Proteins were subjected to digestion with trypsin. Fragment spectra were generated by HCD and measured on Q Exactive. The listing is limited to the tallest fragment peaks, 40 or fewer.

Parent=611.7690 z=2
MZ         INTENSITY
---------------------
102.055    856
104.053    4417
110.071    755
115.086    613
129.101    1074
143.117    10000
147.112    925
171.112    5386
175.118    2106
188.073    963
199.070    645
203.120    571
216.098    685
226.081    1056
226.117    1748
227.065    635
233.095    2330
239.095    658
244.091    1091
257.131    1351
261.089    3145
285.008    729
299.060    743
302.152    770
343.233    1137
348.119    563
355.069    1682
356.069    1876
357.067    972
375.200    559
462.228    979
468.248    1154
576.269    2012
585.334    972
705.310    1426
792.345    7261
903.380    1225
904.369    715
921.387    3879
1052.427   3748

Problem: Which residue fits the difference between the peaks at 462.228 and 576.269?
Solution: Difference 114.041, in line with asparagine (N) (residue mass 114.043).

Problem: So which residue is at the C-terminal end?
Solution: R (arginine).

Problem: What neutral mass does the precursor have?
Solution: 1221.523 Da = 2 × (m/z − 1.00728).

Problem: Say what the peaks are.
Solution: 102.055 is Imm-E, 104.053 is Imm-M, 143.117 is a2, 171.112 is b2, 175.118 is y1, 216.098 is internal EN-CO, 226.081 is internal EN-H2O, 233.095 is internal ME-CO, 244.091 is internal EN, 261.089 is internal ME, 302.152 is b3, 348.119 is internal MES, 375.200 is y3, 462.228 is y4, 576.269 is y5, 705.310 is y6, 792.345 is y7, 903.380 is y8-H2O, 904.369 is y8-NH3, 921.387 is y8, 1052.427 is y9

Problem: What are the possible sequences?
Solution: AVMESENSAER
Assignment confidence: confident
Runners-up: nothing close

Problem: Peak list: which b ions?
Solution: b2 and b3.

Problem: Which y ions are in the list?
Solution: y1, y3, y4, y5, y6, y7, y8 and y9.